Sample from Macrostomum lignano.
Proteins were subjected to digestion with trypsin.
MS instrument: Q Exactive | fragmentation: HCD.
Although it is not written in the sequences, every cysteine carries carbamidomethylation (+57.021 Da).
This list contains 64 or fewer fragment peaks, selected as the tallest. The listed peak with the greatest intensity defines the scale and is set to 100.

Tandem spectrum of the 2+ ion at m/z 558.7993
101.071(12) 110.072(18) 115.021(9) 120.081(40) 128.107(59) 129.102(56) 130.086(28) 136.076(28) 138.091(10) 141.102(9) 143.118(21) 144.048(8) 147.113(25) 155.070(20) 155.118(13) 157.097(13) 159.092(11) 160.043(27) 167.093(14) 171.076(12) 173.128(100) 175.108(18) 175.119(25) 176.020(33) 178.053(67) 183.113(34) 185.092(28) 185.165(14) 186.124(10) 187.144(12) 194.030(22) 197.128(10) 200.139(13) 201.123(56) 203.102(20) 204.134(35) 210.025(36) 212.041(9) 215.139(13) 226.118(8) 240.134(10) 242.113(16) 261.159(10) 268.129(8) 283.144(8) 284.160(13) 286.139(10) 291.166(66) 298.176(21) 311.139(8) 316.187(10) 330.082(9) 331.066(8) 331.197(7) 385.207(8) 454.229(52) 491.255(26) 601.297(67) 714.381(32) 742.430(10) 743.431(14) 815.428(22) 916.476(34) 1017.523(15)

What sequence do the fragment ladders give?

Charge 2+ and m/z 558.7993 put the neutral mass of the precursor at 1115.584 Da.

y ladder (C-terminus first), start = water + proton (19.018):
y1 147.113: +128.095 = K
y2 204.134: +57.021 = G
y3 291.166: +87.032 = S
y4 454.229: +163.063 = Y
y5 601.297: +147.068 = F
y6 714.381: +113.084 = L/I
y7 815.428: +101.047 = T
y8 916.476: +101.048 = T
y9 1017.523: +101.047 = T
Step from the last y ion to MH+: 99.07 = V

The sequence assigned to this spectrum is VTTTIFYSGK, and its computed mass is 1115.586 Da. These steps cannot tell L from I.

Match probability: 0.99
Marked peaks:
F immonium 120.081
y1-H2O+ 129.102
y1-NH3+ 130.086
Y immonium 136.076
y1+ 147.113
a2+ 173.128
int TT-CO 175.108
b2-H2O+ 183.113
int TT-H2O 185.092
y2-H2O+ 186.124
int TI-CO 187.144
int TI-H2O 197.128
b2+ 201.123
int TT 203.102
y2+ 204.134
int TI 215.139
int IF 261.159
int FY-CO 283.144
b3-H2O+ 284.160
y3+ 291.166
int TTI-H2O 298.176
int FY 311.139
int TTI 316.187
b4-H2O+ 385.207
y4+ 454.229
y5+ 601.297
y6+ 714.381
y7+ 815.428
y8+ 916.476
y9+ 1017.523